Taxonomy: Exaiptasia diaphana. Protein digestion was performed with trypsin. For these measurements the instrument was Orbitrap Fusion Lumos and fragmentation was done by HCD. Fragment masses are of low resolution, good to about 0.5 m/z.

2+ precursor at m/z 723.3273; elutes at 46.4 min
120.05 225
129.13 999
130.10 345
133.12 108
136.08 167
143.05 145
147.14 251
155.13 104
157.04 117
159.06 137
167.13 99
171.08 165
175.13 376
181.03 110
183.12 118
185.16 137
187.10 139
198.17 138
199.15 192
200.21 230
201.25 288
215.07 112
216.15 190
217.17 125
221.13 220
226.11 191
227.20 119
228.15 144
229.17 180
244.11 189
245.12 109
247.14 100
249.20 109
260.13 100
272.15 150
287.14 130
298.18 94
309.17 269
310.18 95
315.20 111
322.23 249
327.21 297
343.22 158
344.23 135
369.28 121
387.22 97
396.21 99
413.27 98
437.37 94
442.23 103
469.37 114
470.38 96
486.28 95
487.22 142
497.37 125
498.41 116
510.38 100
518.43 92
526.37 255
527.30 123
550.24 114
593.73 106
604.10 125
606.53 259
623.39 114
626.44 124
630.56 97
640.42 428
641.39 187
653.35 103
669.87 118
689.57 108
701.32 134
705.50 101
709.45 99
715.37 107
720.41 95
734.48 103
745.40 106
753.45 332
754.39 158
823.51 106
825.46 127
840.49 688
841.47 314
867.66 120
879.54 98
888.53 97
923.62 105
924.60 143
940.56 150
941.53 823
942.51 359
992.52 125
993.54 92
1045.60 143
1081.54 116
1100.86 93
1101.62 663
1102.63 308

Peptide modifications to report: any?
Yes, it bears carbamidomethylation on C4.

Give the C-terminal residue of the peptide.
Arginine, symbol R.

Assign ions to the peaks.
m/z 175.13: y(1) +R
m/z 322.23: y(2) +F
m/z 469.37: y(3) +F
m/z 526.37: y(4) +G
m/z 640.42: y(5) +N
m/z 753.45: y(6) +L
m/z 840.49: y(7) +S
m/z 941.53: y(8) +T
m/z 1101.62: y(9) +C[Carbamidomethyl]
m/z 217.17: b(2) +ES
m/z 623.39: y(5)-17
m/z 199.15: b(2)-18
m/z 327.21: b(3)-18
m/z 487.22: b(4)-18
m/z 120.05: imm. F
m/z 641.39: y(5) 13C
m/z 754.39: y(6) 13C
m/z 841.47: y(7) 13C
m/z 942.51: y(8) 13C
m/z 1102.63: y(9) 13C

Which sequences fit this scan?
ESQC[Carbamidomethyl]TSLNGFFR [99%]

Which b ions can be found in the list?
b2.

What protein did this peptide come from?
ShKT domain-containing protein (A0A913Y9L9), residues 178 to 189.